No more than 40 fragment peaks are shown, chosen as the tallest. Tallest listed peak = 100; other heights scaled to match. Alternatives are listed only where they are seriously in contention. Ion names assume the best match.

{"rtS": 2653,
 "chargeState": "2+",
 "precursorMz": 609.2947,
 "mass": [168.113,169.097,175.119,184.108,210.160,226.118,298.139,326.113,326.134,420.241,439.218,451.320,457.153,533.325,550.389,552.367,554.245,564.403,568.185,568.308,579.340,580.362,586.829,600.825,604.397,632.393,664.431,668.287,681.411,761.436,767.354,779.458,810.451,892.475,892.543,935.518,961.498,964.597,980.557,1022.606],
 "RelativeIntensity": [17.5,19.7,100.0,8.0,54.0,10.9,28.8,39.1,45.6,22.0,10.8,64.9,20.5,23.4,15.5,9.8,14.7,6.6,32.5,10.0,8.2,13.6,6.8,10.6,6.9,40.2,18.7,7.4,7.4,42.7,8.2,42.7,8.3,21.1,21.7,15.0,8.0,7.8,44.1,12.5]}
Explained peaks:
  175.12 y1
  326.11 y2
  420.24 b1
  457.15 y3
  533.33 b2
  568.19 y4-H2O
  604.40 a3
  632.39 b3
  761.44 b4
  892.48 b5
Peptide call: [TMTpro]-DLVEMC[Trioxidation]R - 0.90
Calculated mass: 1216.5752 Da
Mass error: -0.3 ppm
Explained intensity: 38%
Source protein: Vacuolar protein sorting-associated protein 35 (Vps35, Q9EQH3)
Location: 132-138
Organism: Mus musculus
Precursor neutral mass: 1216.575 Da

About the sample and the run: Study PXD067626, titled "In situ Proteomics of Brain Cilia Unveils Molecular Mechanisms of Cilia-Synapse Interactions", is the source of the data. organism=Mus musculus. For digestion, trypsin was used. Spectra were acquired by HCD fragmentation.